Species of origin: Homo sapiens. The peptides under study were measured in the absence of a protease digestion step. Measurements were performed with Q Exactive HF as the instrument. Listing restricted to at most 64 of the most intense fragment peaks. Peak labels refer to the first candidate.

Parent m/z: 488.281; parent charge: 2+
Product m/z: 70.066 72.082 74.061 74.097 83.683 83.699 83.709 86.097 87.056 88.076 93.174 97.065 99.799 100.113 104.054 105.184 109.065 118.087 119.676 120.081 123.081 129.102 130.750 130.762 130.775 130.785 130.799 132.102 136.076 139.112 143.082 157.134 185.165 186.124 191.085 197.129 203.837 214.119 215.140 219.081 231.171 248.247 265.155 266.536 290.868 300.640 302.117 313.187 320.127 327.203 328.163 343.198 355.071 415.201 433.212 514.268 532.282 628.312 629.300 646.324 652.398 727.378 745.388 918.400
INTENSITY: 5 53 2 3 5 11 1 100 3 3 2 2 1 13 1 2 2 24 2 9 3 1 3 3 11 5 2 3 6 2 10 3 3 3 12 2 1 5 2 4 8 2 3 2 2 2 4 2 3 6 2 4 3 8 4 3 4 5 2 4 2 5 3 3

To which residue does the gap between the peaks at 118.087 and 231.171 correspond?
Spacing 113.084 -> leucine or isoleucine (L/I), residue mass 113.084.

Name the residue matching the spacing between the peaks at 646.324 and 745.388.
The difference is 99.064, which corresponds to valine (V), residue mass 99.068.

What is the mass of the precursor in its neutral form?
It is 974.547 Da, since (m/z − 1.00728) × 2 gives that value.

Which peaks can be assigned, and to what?
y1 +V = 118.087, y2 +L = 231.171, b2 +SM = 219.081, b3 +T = 320.127, b4 +L = 433.212, b5 +V = 532.282, b6 +N = 646.324, b7 +V = 745.388, b3-H2O = 302.117, b4-H2O = 415.201, b5-H2O = 514.268, b6-H2O = 628.312, b6-NH3 = 629.300, b7-H2O = 727.378, a2 = 191.085, VN-CO internal = 186.124, TL-H2O internal = 197.129, VN internal = 214.119, TL internal = 215.140, VNV internal = 313.187, LVN internal = 327.203, Imm-V = 72.082, Imm-T = 74.061, Imm-L/I = 86.097, Imm-N = 87.056, Imm-M = 104.054

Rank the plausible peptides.
SMTLVNVLV - 0.99

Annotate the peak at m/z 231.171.
The identity of the m/z 231.171 peak is y2: the last 2 residues (LV), charge 1+.